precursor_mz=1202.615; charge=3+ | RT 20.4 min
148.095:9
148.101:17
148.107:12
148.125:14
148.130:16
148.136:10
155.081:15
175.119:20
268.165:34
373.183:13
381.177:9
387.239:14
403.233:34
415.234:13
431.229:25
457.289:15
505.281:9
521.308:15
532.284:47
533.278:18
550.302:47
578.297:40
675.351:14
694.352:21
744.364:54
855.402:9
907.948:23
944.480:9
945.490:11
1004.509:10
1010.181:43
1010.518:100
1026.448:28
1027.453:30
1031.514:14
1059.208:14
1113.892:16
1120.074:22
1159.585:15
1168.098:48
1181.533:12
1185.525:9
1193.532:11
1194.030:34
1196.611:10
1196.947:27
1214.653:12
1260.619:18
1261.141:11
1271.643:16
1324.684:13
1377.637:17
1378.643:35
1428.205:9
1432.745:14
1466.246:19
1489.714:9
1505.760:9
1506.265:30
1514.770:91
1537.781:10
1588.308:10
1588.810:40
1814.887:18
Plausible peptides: {"GPLYFPPADKNAPPPTKPVETQTQSTVPDKNDR": "very high, 99%"}
PTMs: none | Share of listed intensity explained: 52% | Protein's organism: Escherichia coli | Measured neutral mass: 3604.823 Da
Peak annotations:
m/z 155.081: b2
m/z 175.119: y1
m/z 268.165: b3
m/z 381.177: int(PPAD)
m/z 403.233: a4
m/z 431.229: b4
m/z 521.308: int(PPPTK)
m/z 532.284: y4
m/z 550.302: a5
m/z 578.297: b5
m/z 675.351: b6
m/z 744.364: y6
m/z 907.948: y16^2
m/z 944.480: y8
m/z 1031.514: y9
m/z 1168.098: y21^2
m/z 1196.611: parent-18^3
m/z 1196.947: parent-17^3
m/z 1260.619: y11
m/z 1271.643: b12
m/z 1324.684: y24^2
m/z 1466.246: y27^2
m/z 1489.714: y13
m/z 1505.760: y28-18^2
m/z 1506.265: y28-17^2
m/z 1514.770: y28^2
m/z 1537.781: b29^2
m/z 1588.308: y29^2
m/z 1814.887: y16

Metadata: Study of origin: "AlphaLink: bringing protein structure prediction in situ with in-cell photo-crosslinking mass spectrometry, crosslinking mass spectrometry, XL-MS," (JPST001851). Derived from Escherichia coli. Photo-leucine labelled E. coli UV-crosslinked in cells; membrane enrichment, SDS-PAGE in-gel trypsin digestion, SCX then SEC fractionation; C18 nanoLC on Orbitrap Fusion Lumos, DDA, decision-tree HCD, Orbitrap MS2. The sample: run type: fraction series; strain: K12; material: cells; treatment: photo-leucine labelling and in-cell UV crosslinking; dose: 0.75 mM photo-leucine; time: 22 h growth; medium: M9 minimal medium with 0.2% glucose; extract: membrane fraction, crosslinked peptides enriched by SCX and SEC; fraction: SCX20_SEC6. Proteolytic enzyme: trypsin. Spectra were acquired on Orbitrap Fusion Lumos.